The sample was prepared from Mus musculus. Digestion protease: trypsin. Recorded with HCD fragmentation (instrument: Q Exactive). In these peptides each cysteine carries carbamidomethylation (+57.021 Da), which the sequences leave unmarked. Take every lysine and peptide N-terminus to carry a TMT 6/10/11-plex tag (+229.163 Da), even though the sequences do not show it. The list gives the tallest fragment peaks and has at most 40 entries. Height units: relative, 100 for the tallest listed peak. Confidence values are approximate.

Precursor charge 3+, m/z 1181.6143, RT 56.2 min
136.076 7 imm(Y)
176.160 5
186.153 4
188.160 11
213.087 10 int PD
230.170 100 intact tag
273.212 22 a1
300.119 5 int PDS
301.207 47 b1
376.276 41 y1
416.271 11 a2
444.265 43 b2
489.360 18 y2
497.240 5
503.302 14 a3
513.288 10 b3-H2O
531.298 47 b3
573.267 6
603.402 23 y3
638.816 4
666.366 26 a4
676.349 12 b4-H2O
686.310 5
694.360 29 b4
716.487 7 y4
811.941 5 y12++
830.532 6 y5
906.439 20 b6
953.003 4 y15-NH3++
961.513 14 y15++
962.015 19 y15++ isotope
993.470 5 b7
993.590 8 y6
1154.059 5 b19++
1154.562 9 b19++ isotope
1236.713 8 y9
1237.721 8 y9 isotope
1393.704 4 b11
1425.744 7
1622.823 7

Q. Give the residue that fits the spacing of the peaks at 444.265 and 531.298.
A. The gap amounts to 87.033; the matching residue is serine (S) at residue mass 87.032.

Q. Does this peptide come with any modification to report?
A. Yes, it has methylation on E2.

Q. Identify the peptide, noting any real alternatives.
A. AE[Methyl]SYPDSSTLVIDVAERDDSGVYNINLK (prob. 90%)

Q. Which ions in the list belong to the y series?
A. y1, y2, y3, y4, y5, y6, y9, y12 and y15.

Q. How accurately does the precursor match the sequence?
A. Theoretical m/z 1181.6137; mass error +0.5 ppm.